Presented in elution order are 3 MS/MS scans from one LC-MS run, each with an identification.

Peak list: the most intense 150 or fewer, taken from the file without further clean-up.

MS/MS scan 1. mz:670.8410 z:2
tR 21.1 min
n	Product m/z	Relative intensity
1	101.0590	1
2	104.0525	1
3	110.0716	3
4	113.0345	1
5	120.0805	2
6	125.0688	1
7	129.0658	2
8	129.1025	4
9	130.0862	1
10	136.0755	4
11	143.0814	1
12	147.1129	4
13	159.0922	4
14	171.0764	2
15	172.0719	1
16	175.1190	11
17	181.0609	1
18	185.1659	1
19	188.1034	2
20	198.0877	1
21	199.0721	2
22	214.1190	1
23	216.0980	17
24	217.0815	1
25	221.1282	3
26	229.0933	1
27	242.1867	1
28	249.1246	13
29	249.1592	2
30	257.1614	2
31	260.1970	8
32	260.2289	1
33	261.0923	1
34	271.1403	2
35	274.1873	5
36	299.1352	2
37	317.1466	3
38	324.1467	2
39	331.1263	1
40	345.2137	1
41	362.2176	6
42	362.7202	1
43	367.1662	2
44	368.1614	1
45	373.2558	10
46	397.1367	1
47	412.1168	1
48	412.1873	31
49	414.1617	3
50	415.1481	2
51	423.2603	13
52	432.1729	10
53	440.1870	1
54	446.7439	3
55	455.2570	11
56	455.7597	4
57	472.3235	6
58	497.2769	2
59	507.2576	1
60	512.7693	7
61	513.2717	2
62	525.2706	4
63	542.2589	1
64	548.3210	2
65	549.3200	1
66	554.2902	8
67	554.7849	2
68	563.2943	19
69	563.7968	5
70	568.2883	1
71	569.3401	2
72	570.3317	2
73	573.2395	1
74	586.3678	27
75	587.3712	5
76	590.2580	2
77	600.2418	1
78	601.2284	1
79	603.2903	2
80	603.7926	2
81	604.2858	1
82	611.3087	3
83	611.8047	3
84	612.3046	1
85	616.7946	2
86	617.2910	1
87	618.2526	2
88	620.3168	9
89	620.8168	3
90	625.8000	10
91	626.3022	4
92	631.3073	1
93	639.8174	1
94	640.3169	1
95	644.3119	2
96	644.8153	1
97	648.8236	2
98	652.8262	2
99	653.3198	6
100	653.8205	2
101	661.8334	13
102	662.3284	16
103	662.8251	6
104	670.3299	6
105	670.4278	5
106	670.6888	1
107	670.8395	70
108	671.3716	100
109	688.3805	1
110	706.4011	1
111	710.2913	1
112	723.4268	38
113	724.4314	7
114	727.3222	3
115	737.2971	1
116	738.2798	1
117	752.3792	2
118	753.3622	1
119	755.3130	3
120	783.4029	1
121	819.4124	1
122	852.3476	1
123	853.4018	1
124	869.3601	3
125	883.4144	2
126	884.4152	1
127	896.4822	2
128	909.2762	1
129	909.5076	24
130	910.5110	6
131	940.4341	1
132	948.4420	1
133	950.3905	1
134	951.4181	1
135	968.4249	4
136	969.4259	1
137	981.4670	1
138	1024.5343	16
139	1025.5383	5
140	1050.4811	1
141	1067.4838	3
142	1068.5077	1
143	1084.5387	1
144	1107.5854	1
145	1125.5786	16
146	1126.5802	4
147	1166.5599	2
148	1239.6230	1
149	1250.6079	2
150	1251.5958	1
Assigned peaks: 110.0716 imm(H) | 159.0922 imm(W) | 175.1190 y1 | 188.1034 a2 | 198.0877 b2-H2O | 199.0721 b2-NH3 | 214.1190 int(NV) | 216.0980 b2 | 217.0815 int(TD) | 257.1614 y2-NH3 | 274.1873 y2 | 299.1352 b3-H2O | 317.1466 b3 | 324.1467 int(WH) | 331.1263 int(NTD) | 362.2176 y6^2+ | 362.7202 y6^2+ 13C | 373.2558 y3 | 414.1617 b4-H2O | 415.1481 b4-NH3 | 432.1729 b4 | 446.7439 y7-NH3^2+ | 455.2570 y7^2+ | 455.7597 y7^2+ 13C | 472.3235 y4 | 512.7693 y8^2+ | 513.2717 y8^2+ 13C | 554.2902 y9-H2O^2+ | 554.7849 y9-NH3^2+ | 563.2943 y9^2+ | 563.7968 y9^2+ 13C | 569.3401 y5-NH3 | 586.3678 y5 | 587.3712 y5 13C | 590.2580 a5 | 600.2418 b5-H2O | 601.2284 b5-NH3 | 611.3087 y10-H2O^2+ | 611.8047 y10-NH3^2+ | 612.3046 y10-NH3^2+ 13C | 618.2526 b5 | 620.3168 y10^2+ | 620.8168 y10^2+ 13C | 661.8334 precursor-H2O^2+ | 662.3284 precursor-NH3^2+ | 662.8251 precursor-NH3^2+ 13C | 670.8395 precursor^2+ | 706.4011 y6-NH3 | 723.4268 y6 | 724.4314 y6 13C | 737.2971 b6-H2O | 738.2798 b6-NH3 | 755.3130 b6 | 869.3601 b7 | 909.5076 y7 | 910.5110 y7 13C | 940.4341 a8 | 968.4249 b8 | 969.4259 b8 13C | 1024.5343 y8 | 1025.5383 y8 13C | 1067.4838 b9 | 1125.5786 y9 | 1126.5802 y9 13C | 1166.5599 b10 | 1239.6230 y10
Matches:
#1 TNTDWHNVVVR (very high, 99%)
Elemental formula: C58H89N19O18 | Calculated monoisotopic mass: 1339.6633 Da

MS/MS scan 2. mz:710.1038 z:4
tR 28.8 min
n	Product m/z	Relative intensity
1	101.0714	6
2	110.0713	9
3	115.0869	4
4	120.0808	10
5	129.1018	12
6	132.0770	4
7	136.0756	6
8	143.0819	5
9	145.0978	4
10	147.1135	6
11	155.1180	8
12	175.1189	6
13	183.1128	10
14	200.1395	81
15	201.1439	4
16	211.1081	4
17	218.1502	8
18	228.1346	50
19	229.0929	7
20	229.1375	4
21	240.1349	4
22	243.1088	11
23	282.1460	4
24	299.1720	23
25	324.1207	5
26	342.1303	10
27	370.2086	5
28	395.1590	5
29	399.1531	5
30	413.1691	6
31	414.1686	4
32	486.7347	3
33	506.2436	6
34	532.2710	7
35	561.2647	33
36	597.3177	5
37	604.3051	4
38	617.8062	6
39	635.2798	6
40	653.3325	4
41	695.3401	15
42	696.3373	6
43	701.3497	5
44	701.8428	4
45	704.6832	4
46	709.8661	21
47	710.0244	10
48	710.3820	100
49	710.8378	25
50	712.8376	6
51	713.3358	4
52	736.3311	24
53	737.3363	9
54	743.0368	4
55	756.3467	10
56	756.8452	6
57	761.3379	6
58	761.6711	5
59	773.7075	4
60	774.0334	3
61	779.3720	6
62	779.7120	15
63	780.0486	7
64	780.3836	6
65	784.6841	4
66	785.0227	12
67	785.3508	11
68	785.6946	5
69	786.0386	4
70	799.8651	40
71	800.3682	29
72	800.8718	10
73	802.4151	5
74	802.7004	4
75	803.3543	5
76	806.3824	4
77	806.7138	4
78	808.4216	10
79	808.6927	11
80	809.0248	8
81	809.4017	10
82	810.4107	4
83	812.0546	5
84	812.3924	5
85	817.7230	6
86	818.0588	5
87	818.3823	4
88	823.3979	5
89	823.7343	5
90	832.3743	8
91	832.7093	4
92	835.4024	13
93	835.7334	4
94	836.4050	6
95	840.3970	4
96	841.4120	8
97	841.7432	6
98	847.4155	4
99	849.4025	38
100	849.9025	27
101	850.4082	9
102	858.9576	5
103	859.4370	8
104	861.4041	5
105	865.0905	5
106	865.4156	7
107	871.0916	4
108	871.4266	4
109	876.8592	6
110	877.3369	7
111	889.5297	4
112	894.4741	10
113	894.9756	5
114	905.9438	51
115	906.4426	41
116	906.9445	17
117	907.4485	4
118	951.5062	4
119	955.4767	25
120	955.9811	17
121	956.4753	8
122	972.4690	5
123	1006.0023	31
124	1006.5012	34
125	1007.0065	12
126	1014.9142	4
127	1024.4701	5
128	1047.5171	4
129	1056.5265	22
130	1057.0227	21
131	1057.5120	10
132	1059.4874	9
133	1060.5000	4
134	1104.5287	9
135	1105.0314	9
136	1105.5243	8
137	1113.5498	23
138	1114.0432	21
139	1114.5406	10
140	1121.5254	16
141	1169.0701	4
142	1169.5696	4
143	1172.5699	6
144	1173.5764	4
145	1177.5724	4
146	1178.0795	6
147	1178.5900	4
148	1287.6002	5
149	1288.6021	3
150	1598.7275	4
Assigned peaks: 101.0714 imm(Q) | 110.0713 imm(H) | 115.0869 int(AA-CO) | 143.0819 int(AA) | 175.1189 y1 | 200.1395 a2 | 201.1439 a2 13C | 211.1081 b2-NH3 | 228.1346 b2 | 229.1375 b2 13C | 243.1088 int(NQ) | 282.1460 b3-NH3 | 299.1720 b3 | 370.2086 b4 | 486.7347 y8^2+ | 506.2436 y4 | 604.3051 y16^3+ | 635.2798 y5 | 701.3497 b20^3+ | 704.6832 y19^3+ | 712.8376 y12^2+ | 713.3358 y12^2+ 13C | 736.3311 y6 | 737.3363 y6 13C | 756.3467 y13^2+ | 756.8452 y13^2+ 13C | 799.8651 y14^2+ | 800.3682 y14^2+ 13C | 800.8718 y14^2+ 13C2 | 809.4017 b8-H2O | 810.4107 b8-H2O 13C | 818.3823 y7-NH3 | 823.3979 y22^3+ | 823.7343 y22^3+ 13C | 835.4024 y7 | 836.4050 y7 13C | 840.3970 y15-H2O^2+ | 849.4025 y15^2+ | 849.9025 y15^2+ 13C | 850.4082 y15^2+ 13C2 | 905.9438 y16^2+ | 906.4426 y16^2+ 13C | 906.9445 y16^2+ 13C2 | 907.4485 y16^2+ 13C3 | 955.4767 y17^2+ | 955.9811 y17^2+ 13C | 956.4753 y17^2+ 13C2 | 972.4690 y8 | 1006.0023 y18^2+ | 1006.5012 y18^2+ 13C | 1007.0065 y18^2+ 13C2 | 1047.5171 y19-H2O^2+ | 1056.5265 y19^2+ | 1057.0227 y19^2+ 13C | 1059.4874 y9 | 1060.5000 y9 13C | 1104.5287 y20-H2O^2+ | 1105.0314 y20-H2O^2+ 13C | 1105.5243 y20-H2O^2+ 13C2 | 1113.5498 y20^2+ | 1114.0432 y20^2+ 13C | 1114.5406 y20^2+ 13C2 | 1169.0701 y21-NH3^2+ | 1169.5696 y21-NH3^2+ 13C | 1172.5699 y10 | 1173.5764 y10 13C | 1177.5724 y21^2+ | 1178.0795 y21^2+ 13C | 1178.5900 y21^2+ 13C2 | 1287.6002 y11 | 1288.6021 y11 13C | 1598.7275 y14
Matches:
#1 NLAANQNTTVLVSSHDLSHVTEVCER (high, 90%)

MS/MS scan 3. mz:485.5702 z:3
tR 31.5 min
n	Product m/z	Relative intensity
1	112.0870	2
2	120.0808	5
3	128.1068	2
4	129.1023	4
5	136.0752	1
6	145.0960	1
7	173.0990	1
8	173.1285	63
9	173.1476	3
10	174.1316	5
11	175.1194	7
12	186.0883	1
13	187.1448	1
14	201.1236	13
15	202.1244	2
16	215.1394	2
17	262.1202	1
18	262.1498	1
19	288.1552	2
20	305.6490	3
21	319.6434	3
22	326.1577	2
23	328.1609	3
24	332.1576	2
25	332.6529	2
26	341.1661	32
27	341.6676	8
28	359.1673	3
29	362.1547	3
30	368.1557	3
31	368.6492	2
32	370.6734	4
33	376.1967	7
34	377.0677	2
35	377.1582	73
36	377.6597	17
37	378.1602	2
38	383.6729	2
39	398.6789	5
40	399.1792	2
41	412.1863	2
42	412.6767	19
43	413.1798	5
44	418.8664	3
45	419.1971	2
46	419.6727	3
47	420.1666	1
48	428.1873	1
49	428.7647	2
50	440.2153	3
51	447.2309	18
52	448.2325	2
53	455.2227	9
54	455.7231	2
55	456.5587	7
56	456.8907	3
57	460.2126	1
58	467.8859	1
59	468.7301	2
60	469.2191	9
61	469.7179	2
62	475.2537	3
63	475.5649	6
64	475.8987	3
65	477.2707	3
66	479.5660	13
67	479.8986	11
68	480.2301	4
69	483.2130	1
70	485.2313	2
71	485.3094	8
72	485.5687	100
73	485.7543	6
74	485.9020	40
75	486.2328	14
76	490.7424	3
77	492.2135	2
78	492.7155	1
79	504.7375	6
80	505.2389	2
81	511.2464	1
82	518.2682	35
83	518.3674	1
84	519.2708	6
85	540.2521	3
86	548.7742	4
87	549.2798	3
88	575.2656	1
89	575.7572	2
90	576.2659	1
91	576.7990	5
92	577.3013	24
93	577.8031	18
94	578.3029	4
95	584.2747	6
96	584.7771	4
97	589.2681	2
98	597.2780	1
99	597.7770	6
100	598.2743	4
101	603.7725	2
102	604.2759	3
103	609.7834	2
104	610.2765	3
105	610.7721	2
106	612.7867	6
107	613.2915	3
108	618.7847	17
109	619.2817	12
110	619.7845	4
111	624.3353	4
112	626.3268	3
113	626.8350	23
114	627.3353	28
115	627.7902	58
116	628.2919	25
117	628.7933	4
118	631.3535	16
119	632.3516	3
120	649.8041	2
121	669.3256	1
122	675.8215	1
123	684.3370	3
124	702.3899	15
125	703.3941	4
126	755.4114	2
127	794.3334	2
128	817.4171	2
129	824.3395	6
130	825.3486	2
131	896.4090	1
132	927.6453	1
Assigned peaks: 112.0870 imm(R-NH3) | 173.1285 a2 | 174.1316 a2 13C | 175.1194 y1 | 186.0883 int(AN) | 201.1236 b2 | 202.1244 b2 13C | 262.1498 y2 | 288.1552 b3 | 359.1673 y3-NH3 | 376.1967 y3 | 418.8664 y12^3+ | 419.1971 y12^3+ 13C | 419.6727 y8-NH3^2+ | 428.1873 y8^2+ | 447.2309 y4 | 448.2325 y4 13C | 456.5587 y13^3+ | 456.8907 y13^3+ 13C | 479.5660 precursor-H2O^3+ | 479.8986 precursor-H2O^3+ 13C | 480.2301 precursor-H2O^3+ 13C2 | 483.2130 y9-H2O^2+ | 485.5687 precursor^3+ | 485.9020 precursor^3+ 13C | 486.2328 precursor^3+ 13C2 | 492.2135 y9^2+ | 492.7155 y9^2+ 13C | 518.2682 y5 | 519.2708 y5 13C | 575.2656 y11-H2O^2+ | 575.7572 y11-NH3^2+ | 584.2747 y11^2+ | 584.7771 y11^2+ 13C | 618.7847 y12-H2O^2+ | 619.2817 y12-H2O^2+ 13C | 619.7845 y12-H2O^2+ 13C2 | 627.7902 y12^2+ | 628.2919 y12^2+ 13C | 628.7933 y12^2+ 13C2 | 631.3535 y6 | 632.3516 y6 13C | 675.8215 y13-NH3^2+ | 684.3370 y13^2+ | 702.3899 y7 | 703.3941 y7 13C | 824.3395 b8 | 825.3486 b8 13C
Matches:
#1 SLSAIQDALAANSR and a calcium ion in place of two protons (+37.947 Da), position not fixed by the fragments (high, 90%)

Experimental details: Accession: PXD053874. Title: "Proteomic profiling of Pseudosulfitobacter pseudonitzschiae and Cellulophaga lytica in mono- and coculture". Organisms in this study: Cellulophaga lytica and Pseudosulfitobacter pseudonitzschiae. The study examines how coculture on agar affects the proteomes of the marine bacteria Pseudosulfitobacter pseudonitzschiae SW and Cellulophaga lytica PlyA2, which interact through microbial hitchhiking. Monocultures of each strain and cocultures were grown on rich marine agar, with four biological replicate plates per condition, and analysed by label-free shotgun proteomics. The sample: material: cells from agar colonies; medium: RMAR agar (1.2% agar). The digestion used trypsin. MS/MS on Orbitrap Exploris 480, fragmentation by HCD.